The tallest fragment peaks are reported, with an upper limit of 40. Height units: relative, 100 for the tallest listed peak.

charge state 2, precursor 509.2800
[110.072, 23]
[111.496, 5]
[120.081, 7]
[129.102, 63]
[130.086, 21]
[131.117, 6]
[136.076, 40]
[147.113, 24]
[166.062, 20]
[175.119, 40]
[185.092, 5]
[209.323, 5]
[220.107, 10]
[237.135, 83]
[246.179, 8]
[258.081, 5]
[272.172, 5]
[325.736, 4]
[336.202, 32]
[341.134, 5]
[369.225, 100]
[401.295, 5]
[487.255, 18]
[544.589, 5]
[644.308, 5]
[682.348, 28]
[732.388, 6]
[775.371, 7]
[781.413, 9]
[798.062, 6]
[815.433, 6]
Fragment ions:
175.119 y1 +R
272.172 y2 +P
369.225 y3 +P
682.348 y6 +PTD
781.413 y7 +V
237.135 b2 +VH
336.202 b3 +V
110.072 Imm-H
Top hit: VHVPTDPPR, probability 98%
Matched intensity: 53% | Bonds covered: 5 of 8 | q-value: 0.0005 | Species: Homo sapiens | Order taken from the database: V1-H2, P4-D6

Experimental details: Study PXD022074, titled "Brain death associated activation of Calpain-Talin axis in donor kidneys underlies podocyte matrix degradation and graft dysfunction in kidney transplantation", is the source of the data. Sample species: Homo sapiens. Sample details: run type: fraction series; material: kidney cortex biopsy, pooled; fraction: gel slice 13. Proteins were digested with trypsin. The instrument in this experiment was Q Exactive HF.